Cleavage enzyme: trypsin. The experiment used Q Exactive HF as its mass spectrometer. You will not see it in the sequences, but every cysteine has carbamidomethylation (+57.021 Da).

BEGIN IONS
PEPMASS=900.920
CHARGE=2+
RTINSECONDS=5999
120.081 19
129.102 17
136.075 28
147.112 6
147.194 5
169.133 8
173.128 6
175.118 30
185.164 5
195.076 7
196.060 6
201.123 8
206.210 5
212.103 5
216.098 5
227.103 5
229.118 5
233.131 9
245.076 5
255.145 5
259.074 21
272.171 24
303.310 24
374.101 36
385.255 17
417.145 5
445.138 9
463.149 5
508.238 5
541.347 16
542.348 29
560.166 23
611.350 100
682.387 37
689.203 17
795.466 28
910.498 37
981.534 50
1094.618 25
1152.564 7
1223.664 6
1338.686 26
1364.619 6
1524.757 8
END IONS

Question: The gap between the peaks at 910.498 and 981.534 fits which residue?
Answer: The gap amounts to 71.036; the matching residue is alanine (A) at residue mass 71.037.

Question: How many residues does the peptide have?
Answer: Peptide length = 16 residues.

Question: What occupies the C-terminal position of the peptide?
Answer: R, arginine.

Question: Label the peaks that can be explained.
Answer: 175.118 y(1) +R | 272.171 y(2) +P | 385.255 y(3) +L | 611.350 y(5) +PE | 682.387 y(6) +A | 795.466 y(7) +L | 910.498 y(8) +D | 981.534 y(9) +A | 1094.618 y(10) +L | 1223.664 y(11) +E | 1338.686 y(12) +D | 1524.757 y(14) +DA | 463.149 b(4) | 255.145 y(2)-17 | 259.074 b(2)-18 | 374.101 b(3)-18 | 445.138 b(4)-18 | 560.166 b(5)-18 | 689.203 b(6)-18 | 201.123 internal-DL-28 | 227.103 internal-PE | 229.118 internal-DL | 245.076 internal-DE

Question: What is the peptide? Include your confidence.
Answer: EM(ox)DADELADLAPELPR
Chance of being right: 99%

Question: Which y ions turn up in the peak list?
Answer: y1, y2, y3, y5, y6, y7, y8, y9, y10, y11, y12 and y14.

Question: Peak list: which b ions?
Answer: b4.

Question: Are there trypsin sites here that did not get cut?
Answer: No.

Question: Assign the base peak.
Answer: That's y(5) at m/z 611.350, in other words the last 5 residues (PELPR), charge 1+.